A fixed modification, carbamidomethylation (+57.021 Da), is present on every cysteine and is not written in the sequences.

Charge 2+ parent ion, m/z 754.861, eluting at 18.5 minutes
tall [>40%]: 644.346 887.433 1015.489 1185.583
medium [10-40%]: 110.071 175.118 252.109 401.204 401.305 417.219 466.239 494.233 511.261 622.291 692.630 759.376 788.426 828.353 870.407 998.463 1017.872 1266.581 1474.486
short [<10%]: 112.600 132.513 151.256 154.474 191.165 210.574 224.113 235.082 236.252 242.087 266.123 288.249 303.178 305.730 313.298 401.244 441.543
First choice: IENHQQDNLNQR [99%]
Modified residues: none; Calculated monoisotopic mass: 1507.7128 Da; Intensity explained: 66%; Bond coverage: 8 of 11; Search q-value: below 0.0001; Protein match: Calcium-transporting ATPase (A0A5K4FAG2); Position in protein: 345-356; Precursor neutral mass: 1507.707 Da; Order not shown by the fragments: I1-E2, N3-H4, N8-L9
Labelled peaks: y(7) (887.433); y(8) (1015.489); y(5) (644.346); y(8)-17 (998.463); y(6) (759.376); imm. H (110.071); a(4) (466.239); y(7)-17 (870.407); y(10) (1266.581); y(3) (417.219); internal NH (252.109); b(5) (622.291); y(1) (175.118); b(4) (494.233); y(2) (303.178); internal NH-28 (224.113); internal HQ (266.123)

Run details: Organism: Schistosoma mansoni. Sample details: material: esophageal fragment of adult worm; time: adult, 45 days after mouse infection. Proteolysis: trypsin. Acquisition instrument: Q Exactive HF.